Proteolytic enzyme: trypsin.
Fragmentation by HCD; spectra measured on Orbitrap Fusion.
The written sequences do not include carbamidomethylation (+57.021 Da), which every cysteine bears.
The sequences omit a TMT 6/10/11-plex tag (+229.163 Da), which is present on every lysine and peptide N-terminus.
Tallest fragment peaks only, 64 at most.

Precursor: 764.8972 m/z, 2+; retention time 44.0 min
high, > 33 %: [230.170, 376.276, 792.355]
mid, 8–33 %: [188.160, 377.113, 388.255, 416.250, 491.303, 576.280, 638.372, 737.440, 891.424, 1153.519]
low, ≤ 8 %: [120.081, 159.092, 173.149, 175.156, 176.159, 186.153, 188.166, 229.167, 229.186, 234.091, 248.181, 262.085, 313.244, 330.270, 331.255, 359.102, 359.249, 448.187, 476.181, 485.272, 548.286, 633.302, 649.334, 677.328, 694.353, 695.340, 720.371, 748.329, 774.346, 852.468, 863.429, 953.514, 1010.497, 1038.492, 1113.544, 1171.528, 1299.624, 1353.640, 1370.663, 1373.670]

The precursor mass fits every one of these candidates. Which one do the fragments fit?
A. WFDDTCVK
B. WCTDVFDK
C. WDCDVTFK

B, peptide WCTDVFDK.

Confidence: very strong, 99%
Explained peaks:
230.170	cleaved tag
792.355	b(4)+
376.276	y(1)+
416.250	b(1)+
638.372	y(3)+
737.440	y(4)+
388.255	a(1)+
1153.519	b(7)+
491.303	y(2)+
576.280	b(2)+
891.424	b(5)+
377.113	int(CTD)
548.286	a(2)+
1113.544	y(7)+
1038.492	b(6)+
852.468	y(5)+
953.514	y(6)+
649.334	a(3)+
863.429	a(5)+
677.328	b(3)+
359.102	int(CTD-H2O)
1010.497	a(6)+
262.085	int(CT)
476.181	int(CTDV)
159.092	immonium W
234.091	int(CT-CO)
359.249	y(1)-NH3+
774.346	b(4)-H2O+
120.081	immonium F